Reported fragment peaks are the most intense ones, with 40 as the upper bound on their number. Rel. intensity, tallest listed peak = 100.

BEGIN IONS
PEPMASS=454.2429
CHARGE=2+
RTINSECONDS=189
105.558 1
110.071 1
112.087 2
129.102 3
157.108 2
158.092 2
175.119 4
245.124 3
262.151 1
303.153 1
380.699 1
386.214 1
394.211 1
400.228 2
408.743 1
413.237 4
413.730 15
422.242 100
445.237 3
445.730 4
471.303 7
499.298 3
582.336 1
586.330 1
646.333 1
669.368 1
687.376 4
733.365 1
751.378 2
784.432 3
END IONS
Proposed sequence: RTQIM[Oxidation]SR (prob. 0.90)
PTMs: oxidation on M5; Chemical formula: C35H66N14O12S; Monoisotopic mass: 906.4705 Da; Cleavages seen: 5 of 6; From protein: Iron-sulfur cluster transfer protein NUBPL (NUBPL, Q8TB37); Measured neutral mass: 906.471 Da; Stretches of unproven order: T2-Q3
Annotated peaks: immonium R-NH3 = 112.087, y1-H2O = 157.108, y1-NH3 = 158.092, y1 = 175.119, y2-NH3 = 245.124, y2 = 262.151, b3 = 386.214, parent-CH4SO(2+) = 422.242, parent-H2O(2+) = 445.237, parent-NH3(2+) = 445.730, a4 = 471.303, b4 = 499.298, b5-CH4SO = 582.336, y5-CH4SO = 586.330, b5 = 646.333, b6-CH4SO = 669.368, y6-CH4SO = 687.376, b6 = 733.365, y6 = 751.378

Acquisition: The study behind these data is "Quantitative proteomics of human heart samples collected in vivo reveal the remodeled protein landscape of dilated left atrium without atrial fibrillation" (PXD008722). The origin of the sample is Homo sapiens. Recorded for this sample: material: right atrium biopsy; clinical group: mitral valve regurgitation; fraction: 11. Protein cleavage by trypsin. Precursors were fragmented using HCD; instrument: Q Exactive.